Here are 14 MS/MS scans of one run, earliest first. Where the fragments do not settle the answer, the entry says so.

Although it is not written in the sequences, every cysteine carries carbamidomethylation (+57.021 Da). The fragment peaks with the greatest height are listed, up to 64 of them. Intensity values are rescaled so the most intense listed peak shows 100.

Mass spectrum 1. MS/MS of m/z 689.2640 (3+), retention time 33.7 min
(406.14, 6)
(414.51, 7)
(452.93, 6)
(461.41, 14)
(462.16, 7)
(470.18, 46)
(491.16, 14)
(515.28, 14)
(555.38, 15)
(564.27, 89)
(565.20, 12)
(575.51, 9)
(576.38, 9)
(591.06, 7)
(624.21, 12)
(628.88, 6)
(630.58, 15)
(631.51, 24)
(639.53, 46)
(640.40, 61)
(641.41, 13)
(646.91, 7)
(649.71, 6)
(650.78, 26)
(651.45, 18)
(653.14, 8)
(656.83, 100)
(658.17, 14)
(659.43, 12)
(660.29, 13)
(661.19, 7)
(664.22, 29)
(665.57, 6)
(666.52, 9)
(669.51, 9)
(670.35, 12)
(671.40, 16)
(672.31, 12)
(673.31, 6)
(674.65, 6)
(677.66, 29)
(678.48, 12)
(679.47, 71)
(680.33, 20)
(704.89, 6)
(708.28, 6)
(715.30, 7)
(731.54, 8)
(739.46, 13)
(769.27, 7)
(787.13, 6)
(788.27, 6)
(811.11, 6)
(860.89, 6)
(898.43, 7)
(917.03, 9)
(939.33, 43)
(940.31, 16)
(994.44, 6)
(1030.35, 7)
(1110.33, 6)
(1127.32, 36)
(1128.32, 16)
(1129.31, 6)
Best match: VQHN[+0.9840]GNCQPNEES[+79.9663]PCSK, moderate; alternatively VQHNGN[+0.9840]CQPNEES[+79.9663]PCSK, very low
Observed mass: 2064.770 Da
Matched peaks for the first candidate:
  406.14 b7^2+
  462.16 b4-H2O
  470.18 b8^2+
  491.16 y4
  515.28 y9-H3PO4^2+
  564.27 y9^2+
  640.40 b11^2+
  656.83 precursor-H3PO4^3+
  658.17 y5
  659.43 y11-H3PO4^2+
  704.89 b12^2+
  708.28 y11^2+
  739.46 b13-H3PO4^2+
  769.27 y6-H2O
  787.13 y6
  917.03 b15^2+
  939.33 b8
  940.31 b8 iso1
  1030.35 y8
  1110.33 y9-NH3
  1127.32 y9
  1128.32 y9 iso1

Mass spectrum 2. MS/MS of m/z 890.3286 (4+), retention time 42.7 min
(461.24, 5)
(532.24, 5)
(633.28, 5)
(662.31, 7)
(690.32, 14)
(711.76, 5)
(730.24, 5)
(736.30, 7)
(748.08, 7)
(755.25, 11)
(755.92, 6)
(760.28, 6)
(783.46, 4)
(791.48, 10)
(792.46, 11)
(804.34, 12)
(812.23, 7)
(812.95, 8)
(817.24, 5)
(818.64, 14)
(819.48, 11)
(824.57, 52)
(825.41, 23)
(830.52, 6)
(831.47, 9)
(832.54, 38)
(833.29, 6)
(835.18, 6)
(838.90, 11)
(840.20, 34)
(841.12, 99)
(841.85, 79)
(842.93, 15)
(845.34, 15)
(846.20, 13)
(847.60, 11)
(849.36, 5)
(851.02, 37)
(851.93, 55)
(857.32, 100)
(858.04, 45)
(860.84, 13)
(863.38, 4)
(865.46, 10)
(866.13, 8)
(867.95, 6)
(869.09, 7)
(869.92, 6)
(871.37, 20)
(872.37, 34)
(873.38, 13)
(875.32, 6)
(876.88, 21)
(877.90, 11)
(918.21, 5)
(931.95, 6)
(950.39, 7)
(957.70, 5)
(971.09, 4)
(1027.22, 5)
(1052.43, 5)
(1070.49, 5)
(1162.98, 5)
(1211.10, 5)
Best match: EGGGDSSASSPTEEEQEQGEM[+15.9949]SACS[+79.9663]DEGTAQEGK at M+1, very low; alternatively EGGGDSSASSPTEEEQEQGEM[+15.9949]S[+79.9663]ACSDEGTAQEGK at M+1, very low; alternatively EGGGDSSASS[+79.9663]PTEEEQEQGEM[+15.9949]SACSDEGTAQEGK at M+1, very low; alternatively EGGGDSSASSPT[+79.9663]EEEQEQGEM[+15.9949]SACSDEGTAQEGK at M+1, very low
Observed mass: 3557.285 Da (M+1 peak)
Matched peaks for the first candidate:
  461.24 y4
  532.24 y5
  633.28 y6
  690.32 y7
  730.24 b9-H2O
  817.24 b10-H2O
  835.18 b10
  876.88 y16^2+

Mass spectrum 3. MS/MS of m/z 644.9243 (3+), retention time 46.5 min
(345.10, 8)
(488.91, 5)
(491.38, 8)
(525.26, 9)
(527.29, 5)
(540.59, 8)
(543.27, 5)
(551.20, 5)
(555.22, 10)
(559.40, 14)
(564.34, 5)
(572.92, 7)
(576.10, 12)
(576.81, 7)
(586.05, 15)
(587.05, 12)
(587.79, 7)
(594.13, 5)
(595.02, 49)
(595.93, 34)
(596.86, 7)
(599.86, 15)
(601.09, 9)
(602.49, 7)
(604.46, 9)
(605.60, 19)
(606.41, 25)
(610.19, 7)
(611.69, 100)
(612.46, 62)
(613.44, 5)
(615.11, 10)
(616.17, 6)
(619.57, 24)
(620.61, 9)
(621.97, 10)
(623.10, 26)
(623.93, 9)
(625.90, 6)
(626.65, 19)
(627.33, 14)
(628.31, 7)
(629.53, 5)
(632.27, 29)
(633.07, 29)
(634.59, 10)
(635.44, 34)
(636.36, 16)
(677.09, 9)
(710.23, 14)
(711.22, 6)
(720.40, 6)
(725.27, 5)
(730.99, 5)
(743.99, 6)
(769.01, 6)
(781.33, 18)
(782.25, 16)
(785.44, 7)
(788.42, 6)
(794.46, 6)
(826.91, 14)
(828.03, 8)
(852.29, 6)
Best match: EEVAS[+79.9663]EPEEAASPTT[+79.9663]PK at M+1, low; alternatively EEVAS[+79.9663]EPEEAAS[+79.9663]PTTPK at M+1, very low; alternatively EEVAS[+79.9663]EPEEAASPT[+79.9663]TPK at M+1, very low
Observed mass: 1931.751 Da (M+1 peak)
Matched peaks for the first candidate:
  491.38 y9^2+
  525.26 y5-H3PO4
  527.29 b10-H3PO4^2+
  576.10 b10^2+
  604.46 y11^2+
  606.41 b12-H3PO4^2+
  623.10 y5
  623.93 y5 iso1
  710.23 y6
  711.22 y6 iso1
  725.27 b6
  781.33 y7
  852.29 y8

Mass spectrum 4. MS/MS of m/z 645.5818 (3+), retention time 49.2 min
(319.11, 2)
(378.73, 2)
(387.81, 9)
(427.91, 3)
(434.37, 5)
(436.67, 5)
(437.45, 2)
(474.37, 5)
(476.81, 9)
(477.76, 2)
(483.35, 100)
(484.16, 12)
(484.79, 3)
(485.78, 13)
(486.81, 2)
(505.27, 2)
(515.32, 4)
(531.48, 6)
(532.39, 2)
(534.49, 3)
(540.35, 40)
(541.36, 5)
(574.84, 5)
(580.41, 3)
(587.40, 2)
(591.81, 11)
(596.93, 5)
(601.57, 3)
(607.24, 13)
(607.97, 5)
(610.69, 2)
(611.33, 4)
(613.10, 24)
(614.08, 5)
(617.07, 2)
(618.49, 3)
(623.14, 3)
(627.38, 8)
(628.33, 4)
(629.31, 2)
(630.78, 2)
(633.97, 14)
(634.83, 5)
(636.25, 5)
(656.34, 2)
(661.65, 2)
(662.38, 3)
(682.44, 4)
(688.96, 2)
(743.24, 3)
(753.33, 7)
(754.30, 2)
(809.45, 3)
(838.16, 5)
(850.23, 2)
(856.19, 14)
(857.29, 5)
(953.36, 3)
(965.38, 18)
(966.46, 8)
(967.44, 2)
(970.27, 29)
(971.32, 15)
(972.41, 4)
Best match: S[+79.9663]HSS[+79.9663]PSLNPDAS[+79.9663]PVTAK, low; alternatively SHS[+79.9663]S[+79.9663]PSLNPDAS[+79.9663]PVTAK, very low; alternatively S[+79.9663]HS[+79.9663]SPSLNPDAS[+79.9663]PVTAK, very low
Observed mass: 1933.724 Da
Matched peaks for the first candidate:
  319.11 y3
  436.67 b8-H3PO4^2+
  476.81 b8-H2O^2+
  483.35 y9^2+
  485.78 b8^2+
  515.32 y5
  540.35 y10^2+
  591.81 b10^2+
  613.10 precursor-H3PO4^3+
  627.38 b11^2+
  661.65 b12-H3PO4^2+
  688.96 y13^2+
  743.24 b6
  753.33 y7
  754.30 y7 iso1
  856.19 b7
  857.29 b7 iso1
  965.38 y9
  966.46 y9 iso1
  970.27 b8
  971.32 b8 iso1

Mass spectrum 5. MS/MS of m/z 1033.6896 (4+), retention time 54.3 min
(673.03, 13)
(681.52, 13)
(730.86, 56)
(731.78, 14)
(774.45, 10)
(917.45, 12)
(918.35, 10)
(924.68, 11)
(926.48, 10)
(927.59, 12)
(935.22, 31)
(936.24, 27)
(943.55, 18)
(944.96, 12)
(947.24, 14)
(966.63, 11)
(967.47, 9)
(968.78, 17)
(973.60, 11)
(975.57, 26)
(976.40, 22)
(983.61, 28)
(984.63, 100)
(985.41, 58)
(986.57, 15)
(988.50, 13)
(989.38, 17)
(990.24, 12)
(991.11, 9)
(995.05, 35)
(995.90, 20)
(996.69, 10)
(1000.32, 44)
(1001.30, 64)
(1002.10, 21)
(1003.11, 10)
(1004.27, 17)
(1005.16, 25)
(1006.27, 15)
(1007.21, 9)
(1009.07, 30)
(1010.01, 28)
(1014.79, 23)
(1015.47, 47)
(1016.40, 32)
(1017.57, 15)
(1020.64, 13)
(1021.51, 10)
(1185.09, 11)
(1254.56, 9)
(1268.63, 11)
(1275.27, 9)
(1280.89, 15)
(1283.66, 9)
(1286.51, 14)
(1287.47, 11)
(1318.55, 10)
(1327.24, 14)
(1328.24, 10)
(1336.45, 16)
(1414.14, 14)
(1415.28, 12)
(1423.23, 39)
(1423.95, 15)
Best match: NIQQDNSEAGTQPQVQTDGQQTSQSPPS[+79.9663]PELTSEES[+79.9663]K at M+1, very low; alternatively NIQQDNSEAGTQPQVQTDGQQTSQSPPS[+79.9663]PELTS[+79.9663]EESK at M+1, very low; alternatively NIQQDNSEAGTQPQVQTDGQQTSQSPPS[+79.9663]PELT[+79.9663]SEESK at M+1, very low; alternatively NIQQDNSEAGTQPQVQTDGQQTSQS[+79.9663]PPSPELTSEES[+79.9663]K at M+1, very low
Observed mass: 4130.729 Da (M+1 peak)
Matched peaks for the first candidate:
  730.86 y12^2+
  774.45 y13^2+
  1000.32 b9
  1009.07 precursor-H3PO4^4+
  1185.09 b22^2+
  1268.63 b12-H2O
  1286.51 b12
  1287.47 b12 iso1
  1423.23 y25^2+

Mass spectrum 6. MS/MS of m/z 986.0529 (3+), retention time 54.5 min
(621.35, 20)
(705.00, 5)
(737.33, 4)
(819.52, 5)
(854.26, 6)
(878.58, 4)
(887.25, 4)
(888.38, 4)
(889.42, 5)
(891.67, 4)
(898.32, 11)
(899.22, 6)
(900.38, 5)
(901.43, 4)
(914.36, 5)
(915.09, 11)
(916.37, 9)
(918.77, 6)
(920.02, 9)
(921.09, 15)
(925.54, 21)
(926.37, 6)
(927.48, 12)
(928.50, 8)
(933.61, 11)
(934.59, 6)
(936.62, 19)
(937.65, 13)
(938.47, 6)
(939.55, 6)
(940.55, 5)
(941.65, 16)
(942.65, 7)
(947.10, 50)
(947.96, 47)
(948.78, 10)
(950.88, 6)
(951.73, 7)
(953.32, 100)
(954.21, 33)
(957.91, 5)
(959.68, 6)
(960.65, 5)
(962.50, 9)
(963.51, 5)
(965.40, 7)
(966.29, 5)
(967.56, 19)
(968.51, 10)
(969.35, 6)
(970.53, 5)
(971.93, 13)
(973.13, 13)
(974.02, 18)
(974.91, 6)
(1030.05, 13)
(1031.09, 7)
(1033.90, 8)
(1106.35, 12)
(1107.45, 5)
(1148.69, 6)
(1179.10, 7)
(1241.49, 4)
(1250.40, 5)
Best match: GGSLGCQTETDPDTQS[+79.9663]PPYM[+15.9949]GATS[+79.9663]PPK at M+1, low
Observed mass: 2955.137 Da (M+1 peak)
Matched peaks:
  621.35 y11^2+
  737.33 y7
  819.52 y14^2+
  916.37 y16-H2O^2+
  925.54 y16^2+
  953.32 precursor-H3PO4^3+
  974.02 y17-H2O^2+
  1106.35 b11
  1107.45 b11 iso1
  1241.49 y11

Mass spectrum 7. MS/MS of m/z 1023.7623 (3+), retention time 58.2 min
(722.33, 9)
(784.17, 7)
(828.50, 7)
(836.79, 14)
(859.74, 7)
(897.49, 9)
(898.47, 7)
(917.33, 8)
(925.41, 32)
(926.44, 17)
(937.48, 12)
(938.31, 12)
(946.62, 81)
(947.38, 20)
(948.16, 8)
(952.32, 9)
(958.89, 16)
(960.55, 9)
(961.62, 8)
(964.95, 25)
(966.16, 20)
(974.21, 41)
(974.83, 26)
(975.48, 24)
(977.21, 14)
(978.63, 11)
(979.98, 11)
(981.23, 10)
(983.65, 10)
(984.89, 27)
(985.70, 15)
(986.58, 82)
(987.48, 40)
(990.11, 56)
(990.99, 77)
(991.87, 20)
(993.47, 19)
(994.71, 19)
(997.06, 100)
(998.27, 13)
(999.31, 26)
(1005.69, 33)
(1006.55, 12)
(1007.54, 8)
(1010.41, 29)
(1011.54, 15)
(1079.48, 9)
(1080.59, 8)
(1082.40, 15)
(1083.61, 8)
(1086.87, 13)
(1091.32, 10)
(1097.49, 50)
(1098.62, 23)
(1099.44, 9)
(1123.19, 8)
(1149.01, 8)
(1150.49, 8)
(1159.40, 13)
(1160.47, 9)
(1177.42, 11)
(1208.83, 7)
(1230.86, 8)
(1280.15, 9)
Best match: no reliable match
Observed mass: 3068.265 Da

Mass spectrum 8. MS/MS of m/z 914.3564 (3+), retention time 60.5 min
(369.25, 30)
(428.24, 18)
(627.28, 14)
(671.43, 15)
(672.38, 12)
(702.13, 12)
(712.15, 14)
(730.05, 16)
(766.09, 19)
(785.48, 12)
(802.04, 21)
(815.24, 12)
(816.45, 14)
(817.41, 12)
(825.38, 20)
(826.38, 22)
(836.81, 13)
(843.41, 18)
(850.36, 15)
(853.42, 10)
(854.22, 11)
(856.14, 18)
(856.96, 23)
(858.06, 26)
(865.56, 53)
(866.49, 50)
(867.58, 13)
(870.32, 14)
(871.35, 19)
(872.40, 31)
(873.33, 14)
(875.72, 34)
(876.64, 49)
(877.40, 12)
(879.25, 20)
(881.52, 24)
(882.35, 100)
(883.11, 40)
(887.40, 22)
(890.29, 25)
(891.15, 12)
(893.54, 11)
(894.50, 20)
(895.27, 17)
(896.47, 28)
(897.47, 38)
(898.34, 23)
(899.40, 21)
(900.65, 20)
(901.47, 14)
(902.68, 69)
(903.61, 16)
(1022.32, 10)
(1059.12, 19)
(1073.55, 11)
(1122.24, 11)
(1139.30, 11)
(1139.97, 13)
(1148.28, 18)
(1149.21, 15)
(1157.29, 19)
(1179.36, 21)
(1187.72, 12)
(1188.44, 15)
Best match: EKS[+79.9663]S[+79.9663]DDTTDAQMDEQDLNEPLAK at M+1, very low; alternatively EKS[+79.9663]SDDTT[+79.9663]DAQMDEQDLNEPLAK at M+1, very low; alternatively EKSS[+79.9663]DDTT[+79.9663]DAQMDEQDLNEPLAK at M+1, very low; alternatively EKS[+79.9663]SDDT[+79.9663]TDAQMDEQDLNEPLAK at M+1, very low
Observed mass: 2740.047 Da (M+1 peak)
Matched peaks for the first candidate:
  428.24 y4
  671.43 y6
  702.13 y12^2+
  766.09 y13^2+
  872.40 b15-H3PO4^2+
  1139.30 b9

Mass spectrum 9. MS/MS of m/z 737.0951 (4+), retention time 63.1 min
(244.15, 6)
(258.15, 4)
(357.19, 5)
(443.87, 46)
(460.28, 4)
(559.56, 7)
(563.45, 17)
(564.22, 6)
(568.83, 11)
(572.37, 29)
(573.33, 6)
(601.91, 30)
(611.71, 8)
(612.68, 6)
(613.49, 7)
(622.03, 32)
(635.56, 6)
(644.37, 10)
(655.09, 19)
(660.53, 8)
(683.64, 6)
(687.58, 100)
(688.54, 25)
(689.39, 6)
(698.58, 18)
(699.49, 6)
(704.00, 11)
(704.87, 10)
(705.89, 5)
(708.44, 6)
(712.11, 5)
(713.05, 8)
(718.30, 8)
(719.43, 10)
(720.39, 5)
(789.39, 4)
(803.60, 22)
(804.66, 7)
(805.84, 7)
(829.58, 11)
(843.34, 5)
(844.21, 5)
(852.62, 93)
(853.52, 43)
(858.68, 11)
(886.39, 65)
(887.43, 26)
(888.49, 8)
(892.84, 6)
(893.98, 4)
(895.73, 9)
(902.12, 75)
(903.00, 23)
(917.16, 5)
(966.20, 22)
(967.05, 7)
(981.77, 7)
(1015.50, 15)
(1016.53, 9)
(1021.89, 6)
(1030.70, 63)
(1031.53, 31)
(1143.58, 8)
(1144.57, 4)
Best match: PCLQT[+79.9663]PVTSERGSPIVQEPEEASEPK, low; alternatively PCLQTPVTSERGS[+79.9663]PIVQEPEEASEPK, very low; alternatively PCLQTPVT[+79.9663]SERGSPIVQEPEEASEPK, very low; alternatively PCLQTPVTS[+79.9663]ERGSPIVQEPEEASEPK, very low
Observed mass: 2944.351 Da
Matched peaks for the first candidate:
  244.15 y2
  258.15 b2
  443.87 y8^2+
  460.28 y4
  572.37 y10^2+
  622.03 y11^2+
  655.09 b12-H3PO4^2+
  698.58 b13-H3PO4^2+
  704.00 b12^2+
  713.05 precursor-H3PO4^4+
  789.39 y7
  803.60 b15-H3PO4^2+
  852.62 b15^2+
  886.39 y8
  887.43 y8 iso1
  902.12 b16^2+
  917.16 b17-H3PO4^2+
  966.20 b17^2+
  981.77 b18-H3PO4^2+
  1015.50 y9
  1016.53 y9 iso1
  1030.70 b18^2+

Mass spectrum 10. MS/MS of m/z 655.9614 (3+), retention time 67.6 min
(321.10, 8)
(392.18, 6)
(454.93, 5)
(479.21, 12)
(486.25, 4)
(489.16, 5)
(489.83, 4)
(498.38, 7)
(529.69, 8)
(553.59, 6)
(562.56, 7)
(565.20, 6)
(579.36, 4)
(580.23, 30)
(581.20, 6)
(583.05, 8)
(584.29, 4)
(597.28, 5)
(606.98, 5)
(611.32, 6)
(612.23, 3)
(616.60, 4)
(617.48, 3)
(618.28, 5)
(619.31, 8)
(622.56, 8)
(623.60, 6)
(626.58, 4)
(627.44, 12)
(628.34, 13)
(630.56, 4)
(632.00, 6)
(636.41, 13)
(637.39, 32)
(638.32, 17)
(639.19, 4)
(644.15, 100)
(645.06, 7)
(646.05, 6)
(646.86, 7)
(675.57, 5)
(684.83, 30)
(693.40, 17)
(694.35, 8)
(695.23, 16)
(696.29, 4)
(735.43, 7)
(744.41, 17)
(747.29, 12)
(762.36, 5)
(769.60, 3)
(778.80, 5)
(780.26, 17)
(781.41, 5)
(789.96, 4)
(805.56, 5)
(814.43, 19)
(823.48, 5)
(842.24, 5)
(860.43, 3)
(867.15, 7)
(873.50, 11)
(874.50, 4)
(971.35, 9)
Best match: TTS[+79.9663]PDLFESQSLTSASSK, moderate; alternatively T[+79.9663]TSPDLFESQSLTSASSK, very low; alternatively TT[+79.9663]SPDLFESQSLTSASSK, very low
Observed mass: 1964.862 Da
Matched peaks for the first candidate:
  321.10 y3
  392.18 y4
  479.21 y5
  498.38 y10^2+
  529.69 b9^2+
  580.23 y6
  581.20 y6 iso1
  597.28 b6-H3PO4
  627.44 y12-H2O^2+
  628.34 b11-H2O^2+
  636.41 y12^2+
  637.39 b11^2+
  693.40 y7
  694.35 y7 iso1
  695.23 b6
  696.29 b6 iso1
  744.41 b13^2+ or b7-H3PO4
  762.36 y8-H2O
  780.26 y8
  781.41 y8 iso1
  814.43 b15-H2O^2+
  842.24 b7
  873.50 y16-H2O^2+ or b8-H3PO4
  971.35 b8

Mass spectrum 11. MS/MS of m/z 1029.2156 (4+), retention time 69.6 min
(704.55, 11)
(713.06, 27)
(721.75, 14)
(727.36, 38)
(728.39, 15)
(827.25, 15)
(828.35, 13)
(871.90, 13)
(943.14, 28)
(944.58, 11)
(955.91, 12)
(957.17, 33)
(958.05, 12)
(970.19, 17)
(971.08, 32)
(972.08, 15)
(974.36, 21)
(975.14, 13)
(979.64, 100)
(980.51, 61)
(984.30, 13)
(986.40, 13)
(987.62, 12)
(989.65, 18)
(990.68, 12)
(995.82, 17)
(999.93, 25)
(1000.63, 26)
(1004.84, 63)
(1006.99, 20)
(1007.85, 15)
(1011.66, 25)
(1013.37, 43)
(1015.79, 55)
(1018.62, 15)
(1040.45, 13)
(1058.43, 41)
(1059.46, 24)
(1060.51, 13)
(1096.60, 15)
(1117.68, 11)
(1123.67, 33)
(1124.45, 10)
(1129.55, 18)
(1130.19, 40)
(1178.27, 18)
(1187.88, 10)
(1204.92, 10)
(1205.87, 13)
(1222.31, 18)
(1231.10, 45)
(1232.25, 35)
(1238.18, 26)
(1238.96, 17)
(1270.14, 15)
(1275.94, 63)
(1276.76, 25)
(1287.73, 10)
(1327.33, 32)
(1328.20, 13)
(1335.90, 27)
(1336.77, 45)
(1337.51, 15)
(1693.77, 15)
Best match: ESESEAKLDGETAS[+79.9663]DSESRAETAPLPTSVDDTPEVLNR at M+1, very low; alternatively ESES[+79.9663]EAKLDGETASDSESRAETAPLPTSVDDTPEVLNR at M+1, very low; alternatively ES[+79.9663]ESEAKLDGETASDSESRAETAPLPTSVDDTPEVLNR at M+1, very low; alternatively ESESEAKLDGETASDSES[+79.9663]RAETAPLPTSVDDTPEVLNR at M+1, very low
Observed mass: 4112.833 Da (M+1 peak)
Matched peaks for the first candidate:
  727.36 y6
  728.39 y6 iso1
  957.17 b27^3+
  995.82 b19-H3PO4^2+
  1004.84 precursor-H3PO4^4+
  1013.37 y19^2+
  1040.45 y9-H2O
  1058.43 y9
  1059.46 y9 iso1
  1231.10 b23^2+
  1275.94 b36^3+
  1335.90 b26-H3PO4^2+ or b25^2+
  1693.77 b32^2+

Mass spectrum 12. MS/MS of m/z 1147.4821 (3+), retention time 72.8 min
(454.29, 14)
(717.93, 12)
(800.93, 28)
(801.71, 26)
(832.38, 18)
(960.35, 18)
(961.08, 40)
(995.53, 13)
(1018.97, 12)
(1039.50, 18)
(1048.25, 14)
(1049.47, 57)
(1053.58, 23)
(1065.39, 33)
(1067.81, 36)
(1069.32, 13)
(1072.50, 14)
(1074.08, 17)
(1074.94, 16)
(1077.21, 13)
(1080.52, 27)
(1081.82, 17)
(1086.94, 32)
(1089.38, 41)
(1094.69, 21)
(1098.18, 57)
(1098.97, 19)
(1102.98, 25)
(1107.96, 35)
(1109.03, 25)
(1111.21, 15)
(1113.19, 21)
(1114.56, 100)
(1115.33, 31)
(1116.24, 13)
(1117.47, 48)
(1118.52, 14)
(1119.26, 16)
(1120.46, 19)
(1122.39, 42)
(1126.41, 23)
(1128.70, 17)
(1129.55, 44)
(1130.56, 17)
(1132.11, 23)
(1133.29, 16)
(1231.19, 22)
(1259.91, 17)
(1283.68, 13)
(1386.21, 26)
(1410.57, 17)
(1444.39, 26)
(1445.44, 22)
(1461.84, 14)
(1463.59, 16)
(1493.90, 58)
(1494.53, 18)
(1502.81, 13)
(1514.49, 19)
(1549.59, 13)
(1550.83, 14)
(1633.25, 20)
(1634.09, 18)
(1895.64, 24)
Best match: LGGLLPAGGENGPEATDVS[+79.9663]DEDEAAEM[+15.9949]EDEAVR at M+1, very low; alternatively LGGLLPAGGEN[+0.9840]GPEATDVS[+79.9663]DEDEAAEM[+15.9949]EDEAVR, very low; alternatively LGGLLPAGGENGPEAT[+79.9663]DVSDEDEAAEM[+15.9949]EDEAVR at M+1, very low
Observed mass: 3439.424 Da (M+1 peak)
Matched peaks for the first candidate:
  454.29 b5
  717.93 b16^2+
  1065.39 y9
  1080.52 y19-H2O^2+
  1089.38 y19^2+
  1114.56 precursor-H3PO4^3+
  1231.19 y22^2+
  1493.90 y28^2+
  1549.59 b17
  1633.25 b32^2+

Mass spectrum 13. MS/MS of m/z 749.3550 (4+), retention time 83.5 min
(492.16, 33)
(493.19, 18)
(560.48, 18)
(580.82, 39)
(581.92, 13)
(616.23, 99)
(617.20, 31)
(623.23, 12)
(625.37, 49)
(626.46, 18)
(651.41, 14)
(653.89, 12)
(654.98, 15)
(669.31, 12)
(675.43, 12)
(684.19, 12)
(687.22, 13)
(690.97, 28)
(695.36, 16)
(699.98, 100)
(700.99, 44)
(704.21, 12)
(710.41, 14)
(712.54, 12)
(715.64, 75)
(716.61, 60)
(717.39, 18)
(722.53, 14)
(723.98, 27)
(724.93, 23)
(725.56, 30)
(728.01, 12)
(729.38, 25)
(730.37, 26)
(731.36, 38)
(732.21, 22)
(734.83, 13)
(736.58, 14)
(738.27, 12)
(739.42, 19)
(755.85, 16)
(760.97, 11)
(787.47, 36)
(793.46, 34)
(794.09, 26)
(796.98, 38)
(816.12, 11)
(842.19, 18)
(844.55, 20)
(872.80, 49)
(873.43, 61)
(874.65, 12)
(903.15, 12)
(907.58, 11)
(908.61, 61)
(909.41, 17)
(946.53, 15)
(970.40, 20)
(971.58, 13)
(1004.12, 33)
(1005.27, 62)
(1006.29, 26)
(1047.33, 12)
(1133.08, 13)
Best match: S[+79.9663]PQAQDTLGSLAGGQTGCTIQLLPEQDK at M+1, moderate; alternatively SPQAQDT[+79.9663]LGSLAGGQTGCTIQLLPEQDK at M+1, very low
Observed mass: 2993.391 Da (M+1 peak)
Matched peaks for the first candidate:
  616.23 y5
  617.20 y5 iso1
  710.41 b7-H3PO4
  729.38 y6
  796.98 b16^2+
  816.12 y14^2+
  844.55 y15^2+
  872.80 y16^2+
  908.61 y17^2+
  970.40 y8
  971.58 y8 iso1
  1047.33 b10-H2O
  1133.08 b22^2+

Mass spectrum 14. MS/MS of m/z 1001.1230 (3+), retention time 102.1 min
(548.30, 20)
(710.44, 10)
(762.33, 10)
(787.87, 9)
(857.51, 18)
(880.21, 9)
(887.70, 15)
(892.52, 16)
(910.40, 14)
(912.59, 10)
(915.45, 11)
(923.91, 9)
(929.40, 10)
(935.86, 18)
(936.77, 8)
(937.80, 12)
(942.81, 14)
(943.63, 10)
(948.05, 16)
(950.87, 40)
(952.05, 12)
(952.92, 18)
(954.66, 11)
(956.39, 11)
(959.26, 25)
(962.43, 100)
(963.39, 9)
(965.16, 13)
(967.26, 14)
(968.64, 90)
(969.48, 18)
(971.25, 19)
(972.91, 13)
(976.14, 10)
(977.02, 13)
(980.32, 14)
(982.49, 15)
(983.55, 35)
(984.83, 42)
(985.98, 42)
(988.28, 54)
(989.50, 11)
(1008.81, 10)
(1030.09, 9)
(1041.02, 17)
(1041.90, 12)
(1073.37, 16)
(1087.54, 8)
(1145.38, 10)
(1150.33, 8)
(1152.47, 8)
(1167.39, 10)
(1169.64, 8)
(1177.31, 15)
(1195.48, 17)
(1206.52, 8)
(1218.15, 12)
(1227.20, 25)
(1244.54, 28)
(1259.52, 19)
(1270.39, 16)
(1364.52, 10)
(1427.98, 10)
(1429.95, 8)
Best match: DSELS[+79.9663]PPTSAPSLVSFDDLAELTGQDTK at M+1, very low; alternatively DSELSPPTS[+79.9663]APSLVSFDDLAELTGQDTK at M+1, very low; alternatively DS[+79.9663]ELSPPTSAPSLVSFDDLAELTGQDTK at M+1, very low; alternatively DSELSPPTSAPSLVS[+79.9663]FDDLAELTGQDTK at M+1, very low
Observed mass: 3000.347 Da (M+1 peak)
Matched peaks for the first candidate:
  548.30 y5
  762.33 y7
  962.43 y9
  971.25 b19-H3PO4^2+
  1195.48 y23^2+
  1206.52 b24-H3PO4^2+
  1227.20 b23^2+
  1427.98 b27^2+

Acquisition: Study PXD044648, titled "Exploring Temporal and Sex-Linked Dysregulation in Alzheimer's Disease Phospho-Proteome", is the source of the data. This sample is of Mus musculus origin. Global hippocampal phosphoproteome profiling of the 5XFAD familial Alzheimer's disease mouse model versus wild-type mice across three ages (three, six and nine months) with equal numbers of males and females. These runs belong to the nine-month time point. Conditions of this sample: material: hippocampus; time: 9 months of age; extract: TiO2-enriched phosphopeptides. For digestion, trypsin was used. Spectra were acquired by CID fragmentation; the instrument was LTQ Orbitrap Elite. Expect fragment mass errors of up to 0.5 m/z.